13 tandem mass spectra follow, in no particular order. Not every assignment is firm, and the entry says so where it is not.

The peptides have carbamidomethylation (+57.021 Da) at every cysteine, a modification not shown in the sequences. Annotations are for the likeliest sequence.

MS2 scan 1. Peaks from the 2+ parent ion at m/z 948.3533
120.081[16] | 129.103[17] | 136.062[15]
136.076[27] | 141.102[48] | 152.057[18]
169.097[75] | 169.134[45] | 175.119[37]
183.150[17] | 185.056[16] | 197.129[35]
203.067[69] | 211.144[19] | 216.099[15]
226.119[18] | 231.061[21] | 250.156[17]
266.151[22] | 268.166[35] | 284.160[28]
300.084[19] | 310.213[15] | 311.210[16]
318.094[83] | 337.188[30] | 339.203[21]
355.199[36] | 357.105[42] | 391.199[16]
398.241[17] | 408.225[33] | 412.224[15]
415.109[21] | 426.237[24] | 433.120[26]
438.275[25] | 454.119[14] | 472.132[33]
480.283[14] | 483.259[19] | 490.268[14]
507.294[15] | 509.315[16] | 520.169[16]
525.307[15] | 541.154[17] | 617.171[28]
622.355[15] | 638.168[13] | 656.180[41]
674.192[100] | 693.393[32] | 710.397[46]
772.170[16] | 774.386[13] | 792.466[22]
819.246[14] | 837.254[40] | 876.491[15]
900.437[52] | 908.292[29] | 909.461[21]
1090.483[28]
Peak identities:
| m/z | ion |
|---|---|
| 318.094 | y3-H3PO4 |
| 169.097 | b2 |
| 203.067 | y2-H3PO4 |
| 141.102 | a2 |
| 355.199 | b4 |
| 268.166 | b3 |
| 408.225 | b5-H2O |
| 693.393 | b8 |
| 337.188 | b4-H2O |
| 284.160 | internal PVS |
| 136.076 | Y immonium |
| 433.120 | y4-H3PO4 |
| 426.237 | b5 |
| 266.151 | internal PVS-H2O |
| 792.466 | b9 |
| 339.203 | internal AGPL |
| 483.259 | b6 |
| 226.119 | internal AGP |
| 398.241 | a5 |
| 250.156 | b3-H2O |
| 391.199 | internal VAYG |
| 772.170 | y7-H3PO4 |
| 412.224 | internal PVSAG |
| 310.213 | internal PLV |
| 216.099 | internal SAG |
Leading candidate: APVSAGPLVAYGS[+79.9663]DDDS[+79.9663]D
Posterior probability: 98%
Also possible: none found
Mods: phosphorylation on S13 and phosphorylation on S17 | Bond coverage: 7 of 17 | Order not fixed by the main ion series: A1-P2, P7-L8, A10-D18

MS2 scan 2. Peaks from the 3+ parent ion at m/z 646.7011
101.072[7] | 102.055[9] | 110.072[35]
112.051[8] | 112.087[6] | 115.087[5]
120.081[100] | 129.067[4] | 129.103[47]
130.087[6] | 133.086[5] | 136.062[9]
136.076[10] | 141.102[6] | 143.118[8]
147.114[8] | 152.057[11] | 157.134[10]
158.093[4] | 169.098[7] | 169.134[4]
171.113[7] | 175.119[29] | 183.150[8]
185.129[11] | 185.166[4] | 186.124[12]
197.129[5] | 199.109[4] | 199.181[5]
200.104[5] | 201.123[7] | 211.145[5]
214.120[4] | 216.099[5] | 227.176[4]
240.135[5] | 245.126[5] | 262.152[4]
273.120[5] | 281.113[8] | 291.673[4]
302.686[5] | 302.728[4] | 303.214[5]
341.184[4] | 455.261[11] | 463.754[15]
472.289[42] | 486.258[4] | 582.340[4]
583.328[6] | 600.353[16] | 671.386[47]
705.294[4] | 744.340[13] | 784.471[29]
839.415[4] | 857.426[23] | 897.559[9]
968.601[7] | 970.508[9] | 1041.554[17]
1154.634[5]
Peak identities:
| m/z | ion |
|---|---|
| 671.386 | y6 |
| 472.289 | y4 |
| 175.119 | y1 |
| 784.471 | y7 |
| 857.426 | b7 |
| 1041.554 | b9 |
| 600.353 | y5 |
| 744.340 | b6 |
| 455.261 | y4-NH3 |
| 102.055 | E immonium |
| 970.508 | b8 |
| 897.559 | y8 |
| 968.601 | y9 |
| 101.072 | Q immonium |
| 112.087 | R-NH3 immonium |
| 583.328 | y5-NH3 |
| 245.126 | y2-NH3 |
| 1154.634 | b10 |
| 262.152 | y2 |
| 582.340 | y5-H2O |
| 158.093 | y1-NH3 |
| 291.673 | y5-H2O++ |
| 839.415 | b7-H2O |
| 486.258 | b4 |
Leading candidate: KIEDEEILAILAQPLSR
Posterior probability: 99%
Also possible: none found
Mods: none | Bond coverage: 11 of 16 | Order not fixed by the main ion series: K1-D4, P14-L15

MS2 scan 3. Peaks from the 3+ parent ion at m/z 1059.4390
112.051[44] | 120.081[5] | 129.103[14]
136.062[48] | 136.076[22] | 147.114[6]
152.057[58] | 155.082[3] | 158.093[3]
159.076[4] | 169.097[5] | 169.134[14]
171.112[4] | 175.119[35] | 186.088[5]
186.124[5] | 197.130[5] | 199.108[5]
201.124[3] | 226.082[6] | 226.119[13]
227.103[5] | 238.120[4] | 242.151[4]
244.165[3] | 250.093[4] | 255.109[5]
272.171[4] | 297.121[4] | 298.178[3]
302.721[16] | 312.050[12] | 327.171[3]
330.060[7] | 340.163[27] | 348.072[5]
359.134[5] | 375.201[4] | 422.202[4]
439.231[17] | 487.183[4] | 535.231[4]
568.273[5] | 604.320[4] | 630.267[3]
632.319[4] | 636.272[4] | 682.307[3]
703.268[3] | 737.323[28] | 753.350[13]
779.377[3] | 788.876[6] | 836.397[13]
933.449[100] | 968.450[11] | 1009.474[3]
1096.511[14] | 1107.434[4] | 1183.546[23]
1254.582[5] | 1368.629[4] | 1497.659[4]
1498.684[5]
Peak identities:
| m/z | ion |
|---|---|
| 933.449 | y8 |
| 175.119 | y1 |
| 737.323 | y6 |
| 340.163 | internal PGAN |
| 1183.546 | y10 |
| 136.076 | Y immonium |
| 439.231 | internal PGANV |
| 1096.511 | y9 |
| 836.397 | y7 |
| 226.119 | internal PGA |
| 968.450 | y18++ |
| 568.273 | internal PGANVE |
| 1254.582 | y11 |
| 1368.629 | y12 |
| 636.272 | y5 |
| 1497.659 | y13 |
| 535.231 | y4 |
| 375.201 | y3 |
| 158.093 | y1-NH3 |
| 298.178 | internal PVT |
Leading candidate: S[+79.9663]SSSSSSEGTYTPGANVENASYPVTTCAER
Posterior probability: 30%
Also possible: SSSS[+79.9663]SSSEGTYTPGANVENASYPVTTCAER (prob. 10%); SSSSS[+79.9663]SSEGTYTPGANVENASYPVTTCAER (prob. 10%); SSS[+79.9663]SSSSEGTYTPGANVENASYPVTTCAER (prob. 10%)

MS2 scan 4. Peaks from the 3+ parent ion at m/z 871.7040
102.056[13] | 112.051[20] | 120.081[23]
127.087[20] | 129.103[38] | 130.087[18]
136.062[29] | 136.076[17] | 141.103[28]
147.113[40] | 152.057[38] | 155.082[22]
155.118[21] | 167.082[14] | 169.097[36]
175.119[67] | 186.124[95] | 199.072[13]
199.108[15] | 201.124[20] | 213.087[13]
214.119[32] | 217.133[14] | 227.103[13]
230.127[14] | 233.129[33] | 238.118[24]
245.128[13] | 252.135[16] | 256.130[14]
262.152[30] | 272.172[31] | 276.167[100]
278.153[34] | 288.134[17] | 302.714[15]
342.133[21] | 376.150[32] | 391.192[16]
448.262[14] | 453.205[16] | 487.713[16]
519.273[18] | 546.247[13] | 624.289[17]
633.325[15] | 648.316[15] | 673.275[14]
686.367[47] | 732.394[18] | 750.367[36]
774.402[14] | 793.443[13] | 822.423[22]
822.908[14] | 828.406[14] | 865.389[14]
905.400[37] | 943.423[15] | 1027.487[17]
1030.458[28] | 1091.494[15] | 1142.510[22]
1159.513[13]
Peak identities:
| m/z | ion |
|---|---|
| 175.119 | y1 |
| 905.400 | y7 |
| 1142.510 | y10-H3PO4 |
| 519.273 | y4 |
| 453.205 | y7++ |
| 487.713 | y8-H3PO4++ |
| 648.316 | y5 |
| 865.389 | y16-H3PO4++ |
| 102.056 | E immonium |
Leading candidate: SGINTPDTDSLSGQPAS[+79.9663]PCEACLR
Posterior probability: 85%
Also possible: none found
Mods: phosphorylation on S17 | Bond coverage: 4 of 23 | Order not fixed by the main ion series: S1-S17, P18-C19, A21-L23

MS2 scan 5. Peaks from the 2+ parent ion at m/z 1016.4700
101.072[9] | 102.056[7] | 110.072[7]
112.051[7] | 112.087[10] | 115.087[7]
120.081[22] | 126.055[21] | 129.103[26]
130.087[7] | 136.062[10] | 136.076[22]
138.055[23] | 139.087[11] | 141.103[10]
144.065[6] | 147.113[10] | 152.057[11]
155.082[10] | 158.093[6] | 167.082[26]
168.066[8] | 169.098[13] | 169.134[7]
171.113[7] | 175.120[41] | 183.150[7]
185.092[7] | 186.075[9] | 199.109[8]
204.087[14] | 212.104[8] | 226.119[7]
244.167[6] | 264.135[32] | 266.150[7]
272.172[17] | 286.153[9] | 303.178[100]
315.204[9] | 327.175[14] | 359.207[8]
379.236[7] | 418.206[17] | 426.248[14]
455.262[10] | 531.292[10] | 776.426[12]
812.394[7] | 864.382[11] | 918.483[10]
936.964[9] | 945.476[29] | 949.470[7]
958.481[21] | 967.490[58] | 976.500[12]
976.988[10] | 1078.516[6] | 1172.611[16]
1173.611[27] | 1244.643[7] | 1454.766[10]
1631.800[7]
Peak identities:
| m/z | ion |
|---|---|
| 303.178 | y2 |
| 967.490 | precursor-H3PO4++ |
| 175.120 | y1 |
| 136.076 | Y immonium |
| 418.206 | y3 |
| 327.175 | b3-H3PO4 |
| 426.248 | b4-H3PO4 |
| 864.382 | y7 |
| 112.087 | R-NH3 immonium |
| 101.072 | Q immonium |
| 286.153 | y2-NH3 |
| 102.056 | E immonium |
| 1631.800 | b15-H3PO4 |
| 158.093 | y1-NH3 |
| 1078.516 | y9 |
Leading candidate: RTS[+79.9663]VSTIETLPAYDDQR
Posterior probability: 40%
Also possible: RTSVST[+79.9663]IETLPAYDDQR (prob. 30%); RT[+79.9663]SVSTIETLPAYDDQR (prob. 15%)

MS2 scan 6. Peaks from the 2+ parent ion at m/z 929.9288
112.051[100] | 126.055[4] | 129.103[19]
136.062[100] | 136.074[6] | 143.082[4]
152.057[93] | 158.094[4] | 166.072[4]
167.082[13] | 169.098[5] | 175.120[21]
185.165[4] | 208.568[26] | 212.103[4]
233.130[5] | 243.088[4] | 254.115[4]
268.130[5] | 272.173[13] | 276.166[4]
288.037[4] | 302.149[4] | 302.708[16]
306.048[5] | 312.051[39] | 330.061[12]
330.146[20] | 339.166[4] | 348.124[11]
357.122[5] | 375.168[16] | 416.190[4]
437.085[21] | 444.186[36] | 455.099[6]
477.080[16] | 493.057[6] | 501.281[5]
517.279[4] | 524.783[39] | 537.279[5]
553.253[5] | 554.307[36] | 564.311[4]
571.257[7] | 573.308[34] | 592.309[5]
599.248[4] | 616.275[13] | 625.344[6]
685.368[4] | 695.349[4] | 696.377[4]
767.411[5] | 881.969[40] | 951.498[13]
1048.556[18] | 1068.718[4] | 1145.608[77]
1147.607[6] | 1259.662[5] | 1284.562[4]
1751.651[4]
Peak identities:
| m/z | ion |
|---|---|
| 1145.608 | y12 |
| 524.783 | y11++ |
| 554.307 | y5 |
| 573.308 | y12++ |
| 175.120 | y1 |
| 1048.556 | y11 |
| 375.168 | internal PYN |
| 951.498 | y10 |
| 616.275 | b6-H3PO4 |
| 136.074 | Y immonium |
| 625.344 | y6 |
| 537.279 | y5-NH3 |
| 767.411 | y8 |
| 1259.662 | y13 |
| 158.094 | y1-NH3 |
| 696.377 | y7 |
| 564.311 | y12-H2O++ |
| 339.166 | b4-H3PO4 |
Leading candidate: TAS[+79.9663]PYNPPPSAAAPPANR
Posterior probability: 70%
Also possible: T[+79.9663]ASPYNPPPSAAAPPANR (prob. 25%)

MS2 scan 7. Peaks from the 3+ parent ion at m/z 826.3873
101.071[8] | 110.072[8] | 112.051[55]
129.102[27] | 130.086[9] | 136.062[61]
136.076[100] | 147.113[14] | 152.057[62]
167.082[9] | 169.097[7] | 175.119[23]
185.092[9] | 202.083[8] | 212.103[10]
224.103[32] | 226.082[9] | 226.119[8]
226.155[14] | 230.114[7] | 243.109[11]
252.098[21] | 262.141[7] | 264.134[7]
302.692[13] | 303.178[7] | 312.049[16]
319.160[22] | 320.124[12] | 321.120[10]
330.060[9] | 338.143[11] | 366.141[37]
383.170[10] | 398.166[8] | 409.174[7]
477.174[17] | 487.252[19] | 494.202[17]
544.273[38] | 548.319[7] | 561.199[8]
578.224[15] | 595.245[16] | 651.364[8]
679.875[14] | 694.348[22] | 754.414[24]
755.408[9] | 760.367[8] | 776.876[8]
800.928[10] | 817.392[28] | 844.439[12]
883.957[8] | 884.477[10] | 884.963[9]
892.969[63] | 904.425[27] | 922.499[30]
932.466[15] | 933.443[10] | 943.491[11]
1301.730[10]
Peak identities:
| m/z | ion |
|---|---|
| 892.969 | y19++ |
| 544.273 | y6 |
| 366.141 | b4-H3PO4 |
| 922.499 | y10 |
| 129.102 | y1-H2O |
| 754.414 | y8 |
| 319.160 | y3 |
| 252.098 | b3-H3PO4 |
| 487.252 | y5 |
| 494.202 | b5-H3PO4 |
| 595.245 | b6-H3PO4 |
| 147.113 | y1 |
| 679.875 | y15++ |
| 844.439 | y18++ |
| 943.491 | y20++ |
| 212.103 | internal GPG |
| 1301.730 | y14 |
| 800.928 | y17++ |
| 130.086 | y1-NH3 |
| 226.119 | internal GPA |
| 883.957 | y19-H2O++ |
| 101.071 | Q immonium |
| 651.364 | y14++ |
| 262.141 | y2 |
| 548.319 | internal PGPKPA |
Leading candidate: [-17.0265]-QS[+79.9663]ANQTPSNQGPGPKPAPIGPAGDK
Posterior probability: 99%
Also possible: none found
Mods: cyclisation to pyroglutamate on the N-terminus and phosphorylation on S2 | Bond coverage: 13 of 24 | Order not fixed by the main ion series: Q1-Q5, N9-Q10, P12-K15, P16-A17, P18-I19, P21-A22

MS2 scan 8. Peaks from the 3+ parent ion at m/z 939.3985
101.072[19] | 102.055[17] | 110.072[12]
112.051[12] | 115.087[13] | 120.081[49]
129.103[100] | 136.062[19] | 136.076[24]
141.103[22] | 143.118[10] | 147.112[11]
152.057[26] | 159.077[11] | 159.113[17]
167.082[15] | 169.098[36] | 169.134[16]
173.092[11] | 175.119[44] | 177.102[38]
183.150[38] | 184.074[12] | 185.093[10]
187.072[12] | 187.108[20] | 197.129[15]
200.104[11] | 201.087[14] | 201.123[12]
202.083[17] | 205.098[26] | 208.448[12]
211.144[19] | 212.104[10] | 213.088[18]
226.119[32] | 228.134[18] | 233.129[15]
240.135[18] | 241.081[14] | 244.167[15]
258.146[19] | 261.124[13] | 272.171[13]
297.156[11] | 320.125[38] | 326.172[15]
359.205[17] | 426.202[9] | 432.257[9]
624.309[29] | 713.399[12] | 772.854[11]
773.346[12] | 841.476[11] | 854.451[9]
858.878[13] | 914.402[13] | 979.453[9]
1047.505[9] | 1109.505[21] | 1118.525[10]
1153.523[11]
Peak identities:
| m/z | ion |
|---|---|
| 120.081 | F immonium |
| 175.119 | y1 |
| 624.309 | y6 |
| 136.076 | Y immonium |
| 1109.505 | y21-H3PO4++ |
| 101.072 | Q immonium |
| 858.878 | y17-H3PO4++ |
| 187.072 | b2 |
| 159.077 | a2 |
| 772.854 | y15-H3PO4++ |
| 979.453 | y19-H3PO4++ |
Leading candidate: ADINSPYLQGDGRGSTMS[+79.9663]FDTAYGGR
Posterior probability: 30%
Also possible: ADINSPYLQGDGRGST[+79.9663]MSFDTAYGGR (prob. 10%); ADINSPYLQGDGRGS[+79.9663]TMSFDTAYGGR (prob. 5%)

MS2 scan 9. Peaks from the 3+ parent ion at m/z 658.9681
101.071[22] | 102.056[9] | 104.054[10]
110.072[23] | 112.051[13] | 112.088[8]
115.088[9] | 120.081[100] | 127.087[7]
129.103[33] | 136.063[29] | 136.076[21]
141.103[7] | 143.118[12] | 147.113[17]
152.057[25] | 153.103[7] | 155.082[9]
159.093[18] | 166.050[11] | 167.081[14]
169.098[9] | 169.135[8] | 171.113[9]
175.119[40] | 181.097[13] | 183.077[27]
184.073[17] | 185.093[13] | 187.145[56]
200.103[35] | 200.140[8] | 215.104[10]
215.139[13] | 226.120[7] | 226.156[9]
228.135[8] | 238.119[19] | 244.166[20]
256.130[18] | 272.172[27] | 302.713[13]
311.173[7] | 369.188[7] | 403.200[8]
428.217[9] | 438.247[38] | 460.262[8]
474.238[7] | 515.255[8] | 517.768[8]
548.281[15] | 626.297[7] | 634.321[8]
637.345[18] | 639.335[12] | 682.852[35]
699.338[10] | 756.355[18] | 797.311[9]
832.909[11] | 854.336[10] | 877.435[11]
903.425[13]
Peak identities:
| m/z | ion |
|---|---|
| 120.081 | F immonium |
| 200.103 | b2 |
| 129.103 | y1-H2O |
| 183.077 | b2-NH3 |
| 101.071 | Q immonium |
| 244.166 | y2 |
| 238.119 | internal PSA-H2O |
| 256.130 | internal PSA |
| 756.355 | y8-H3PO4 |
| 147.113 | y1 |
| 903.425 | y9-H3PO4 |
| 699.338 | y7-H3PO4 |
| 854.336 | y8 |
| 226.156 | y2-H2O |
| 797.311 | y7 |
| 428.217 | y4-H3PO4 |
| 403.200 | internal PSAF |
| 474.238 | internal PSAFA |
Leading candidate: AQPSAFASTLFGPSSDS[+79.9663]PK
Posterior probability: 80%
Also possible: AQPSAFASTLFGPSS[+79.9663]DSPK (prob. 5%)

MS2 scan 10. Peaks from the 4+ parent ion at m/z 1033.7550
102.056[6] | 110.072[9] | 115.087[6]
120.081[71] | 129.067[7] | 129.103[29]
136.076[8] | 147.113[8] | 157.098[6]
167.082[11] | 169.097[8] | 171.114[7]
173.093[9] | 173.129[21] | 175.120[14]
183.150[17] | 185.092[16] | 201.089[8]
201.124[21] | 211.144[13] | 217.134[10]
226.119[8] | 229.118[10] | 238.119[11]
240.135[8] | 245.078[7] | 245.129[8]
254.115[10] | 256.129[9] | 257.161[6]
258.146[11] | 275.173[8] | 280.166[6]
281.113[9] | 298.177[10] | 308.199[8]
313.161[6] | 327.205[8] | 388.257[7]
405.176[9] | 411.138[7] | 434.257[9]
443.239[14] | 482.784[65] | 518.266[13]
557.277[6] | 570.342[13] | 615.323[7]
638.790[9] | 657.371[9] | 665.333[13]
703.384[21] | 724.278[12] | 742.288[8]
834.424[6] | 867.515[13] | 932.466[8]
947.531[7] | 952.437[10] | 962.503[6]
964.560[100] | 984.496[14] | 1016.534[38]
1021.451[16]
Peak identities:
| m/z | ion |
|---|---|
| 120.081 | F immonium |
| 1016.534 | y20++ |
| 129.103 | y1-H2O |
| 703.384 | y6 |
| 1021.451 | b9-H2O |
| 724.278 | b6-H2O |
| 258.146 | y2-NH3 |
| 238.119 | internal PSA-H2O |
| 952.437 | b8 |
| 298.177 | internal PLS |
| 256.129 | internal PSA |
| 110.072 | H immonium |
| 638.790 | b12-H2O++ |
| 147.113 | y1 |
| 308.199 | internal PPL |
| 742.288 | b6 |
| 275.173 | y2 |
| 411.138 | b3 |
| 388.257 | y3 |
| 257.161 | y2-H2O |
| 280.166 | internal PLS-H2O |
| 313.161 | b3-H3PO4 |
| 557.277 | internal PSMLQ |
| 962.503 | y9 |
| 834.424 | y16++ |
Leading candidate: SRS[+79.9663]PSFPLSPSAVAMSSSPFPPLGPPSHSSITSAPSMLQK
Posterior probability: 60%
Also possible: S[+79.9663]RSPSFPLSPSAVAMSSSPFPPLGPPSHSSITSAPSMLQK (prob. 30%)

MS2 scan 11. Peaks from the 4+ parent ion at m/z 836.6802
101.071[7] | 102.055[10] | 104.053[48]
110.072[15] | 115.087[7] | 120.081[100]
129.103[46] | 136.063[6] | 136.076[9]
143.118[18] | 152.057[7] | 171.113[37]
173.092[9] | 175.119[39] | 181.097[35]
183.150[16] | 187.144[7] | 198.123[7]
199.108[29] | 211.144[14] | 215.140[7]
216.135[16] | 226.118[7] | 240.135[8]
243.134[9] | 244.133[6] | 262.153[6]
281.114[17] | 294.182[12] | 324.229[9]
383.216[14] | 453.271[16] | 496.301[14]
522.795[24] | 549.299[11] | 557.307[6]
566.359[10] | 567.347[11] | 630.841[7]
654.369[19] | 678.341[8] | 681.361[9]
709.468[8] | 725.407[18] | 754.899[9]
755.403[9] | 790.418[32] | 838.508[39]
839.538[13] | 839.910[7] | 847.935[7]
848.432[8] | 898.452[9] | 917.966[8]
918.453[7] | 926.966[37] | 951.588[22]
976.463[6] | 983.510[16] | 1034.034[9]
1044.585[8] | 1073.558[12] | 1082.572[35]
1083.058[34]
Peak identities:
| m/z | ion |
|---|---|
| 120.081 | F immonium |
| 104.053 | M immonium |
| 838.508 | b8 |
| 175.119 | y1 |
| 926.966 | y17-H3PO4++ |
| 171.113 | b2 |
| 1082.572 | y20-H3PO4++ |
| 181.097 | internal PT-H2O |
| 790.418 | y14-H3PO4++ |
| 199.108 | internal PT |
| 522.795 | y9++ |
| 951.588 | b9 |
| 143.118 | a2 |
| 216.135 | internal SK |
| 983.510 | y18-H3PO4++ |
| 453.271 | internal PLLE |
| 183.150 | internal PL-CO |
| 211.144 | internal PL |
| 549.299 | y5 |
| 566.359 | internal PLLEL |
| 102.055 | E immonium |
| 755.403 | y13-H3PO4++ isotope |
| 681.361 | y12-H3PO4++ |
| 1034.034 | y19-H3PO4++ |
| 243.134 | internal LE |
| 898.452 | y16-H3PO4++ |
| 754.899 | y13-H3PO4++ |
| 324.229 | internal PLL |
| 848.432 | y15-H3PO4++ isotope |
| 240.135 | b3-H2O |
| 709.468 | b7 |
| 678.341 | y6 |
| 1044.585 | y9 |
| 187.144 | internal TL-CO |
| 847.935 | y15-H3PO4++ |
| 630.841 | y11-H3PO4++ |
| 198.123 | internal SK-H2O |
| 215.140 | internal TL |
| 557.307 | y10-H3PO4++ |
| 262.153 | y2 |
Leading candidate: GLSKPLLELMPTLGTDAFTFS[+79.9663]PIRESTVSR
Posterior probability: 98%
Also possible: none found
Mods: phosphorylation on S21 | Bond coverage: 9 of 29 | Order not fixed by the main ion series: G1-L2, S3-L7, M10-S21, P22-R24, S26-V28

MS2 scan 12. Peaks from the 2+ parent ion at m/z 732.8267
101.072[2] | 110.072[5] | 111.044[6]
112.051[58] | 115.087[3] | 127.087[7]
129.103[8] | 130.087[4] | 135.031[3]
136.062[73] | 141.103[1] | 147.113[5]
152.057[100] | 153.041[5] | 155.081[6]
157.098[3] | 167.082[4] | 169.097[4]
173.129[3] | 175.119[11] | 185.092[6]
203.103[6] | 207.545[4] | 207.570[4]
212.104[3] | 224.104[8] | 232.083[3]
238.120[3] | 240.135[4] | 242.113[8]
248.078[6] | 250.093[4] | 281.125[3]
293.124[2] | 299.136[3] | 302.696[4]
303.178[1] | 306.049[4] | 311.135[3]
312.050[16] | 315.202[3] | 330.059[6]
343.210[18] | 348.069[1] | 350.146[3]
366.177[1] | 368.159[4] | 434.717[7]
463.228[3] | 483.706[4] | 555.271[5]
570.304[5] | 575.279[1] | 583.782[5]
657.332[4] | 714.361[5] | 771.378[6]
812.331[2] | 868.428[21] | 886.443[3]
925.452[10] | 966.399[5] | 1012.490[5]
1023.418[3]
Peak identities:
| m/z | ion |
|---|---|
| 868.428 | y10-H3PO4 |
| 343.210 | y3 |
| 175.119 | y1 |
| 925.452 | y11-H3PO4 |
| 224.104 | internal SGP-H2O |
| 242.113 | internal SGP |
| 434.717 | y10-H3PO4++ |
| 771.378 | y9-H3PO4 |
| 1012.490 | y12-H3PO4 |
| 966.399 | y10 |
| 583.782 | y14-H3PO4++ |
| 714.361 | y8-H3PO4 |
| 555.271 | y13-H3PO4++ |
| 570.304 | y6-H3PO4 |
| 483.706 | y10++ |
| 240.135 | b3-H2O |
| 657.332 | y7-H3PO4 |
| 463.228 | y11-H3PO4++ |
| 212.104 | internal GPG |
| 299.136 | internal GPSG |
| 173.129 | a2 |
| 1023.418 | y11 |
| 812.331 | y8 |
Leading candidate: LSGPSGPGGSSAS[+79.9663]PAR
Posterior probability: 80%
Also possible: LSGPSGPGGSS[+79.9663]ASPAR (prob. 15%)

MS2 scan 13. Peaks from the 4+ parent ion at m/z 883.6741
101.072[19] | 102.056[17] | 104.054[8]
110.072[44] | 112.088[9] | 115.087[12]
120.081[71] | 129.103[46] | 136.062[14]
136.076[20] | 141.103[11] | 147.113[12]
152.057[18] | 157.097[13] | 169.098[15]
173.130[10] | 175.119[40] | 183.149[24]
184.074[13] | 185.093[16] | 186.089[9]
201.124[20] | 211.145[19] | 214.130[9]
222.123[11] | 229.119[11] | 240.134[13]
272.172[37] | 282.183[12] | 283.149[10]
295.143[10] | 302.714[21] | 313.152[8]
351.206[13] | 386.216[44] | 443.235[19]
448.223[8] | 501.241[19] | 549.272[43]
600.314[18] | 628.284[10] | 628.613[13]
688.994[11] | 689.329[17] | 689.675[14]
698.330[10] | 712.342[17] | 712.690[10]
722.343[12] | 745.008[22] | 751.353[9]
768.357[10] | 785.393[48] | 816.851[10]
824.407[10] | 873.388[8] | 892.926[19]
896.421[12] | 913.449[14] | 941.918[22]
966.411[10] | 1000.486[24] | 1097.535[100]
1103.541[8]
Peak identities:
| m/z | ion |
|---|---|
| 1097.535 | y10 |
| 785.393 | y7 |
| 110.072 | H immonium |
| 386.216 | y3 |
| 549.272 | y10++ |
| 175.119 | y1 |
| 272.172 | y2 |
| 1000.486 | y9 |
| 183.149 | internal PL-CO |
| 941.918 | b17++ |
| 501.241 | y4 |
| 101.072 | Q immonium |
| 211.145 | internal PL |
| 892.926 | b17-H3PO4++ |
| 600.314 | y5 |
| 102.056 | E immonium |
| 185.093 | internal PS |
| 913.449 | y8 |
| 157.097 | internal PS-CO |
| 628.613 | b17+++ isotope |
| 896.421 | y8-NH3 |
| 282.183 | internal PLA |
| 295.143 | internal PSQ-H2O |
| 768.357 | y7-NH3 |
| 698.330 | b19+++ |
| 816.851 | b15++ |
| 966.411 | b9 |
| 628.284 | b17+++ |
| 283.149 | b3-H3PO4 |
| 824.407 | b16-H3PO4++ |
| 186.089 | internal AN |
| 214.130 | b2 |
| 112.088 | R-NH3 immonium |
| 873.388 | b16++ |
| 448.223 | y8-H2O++ |
| 313.152 | internal PSQ |
Leading candidate: RGS[+79.9663]TINGAETANENHLHPLASALPSQGQVDNPR
Posterior probability: 70%
Also possible: RGST[+79.9663]INGAETANENHLHPLASALPSQGQVDNPR (prob. 25%)

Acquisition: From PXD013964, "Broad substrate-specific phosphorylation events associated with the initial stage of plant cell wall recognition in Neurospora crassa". Organism(s): Neurospora crassa. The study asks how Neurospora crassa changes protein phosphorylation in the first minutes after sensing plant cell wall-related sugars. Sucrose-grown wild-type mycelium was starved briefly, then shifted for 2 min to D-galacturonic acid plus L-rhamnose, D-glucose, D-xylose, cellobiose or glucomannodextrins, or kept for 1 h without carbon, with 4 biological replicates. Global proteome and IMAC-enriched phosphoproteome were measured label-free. Enzyme: trypsin. Which instrument? Q Exactive.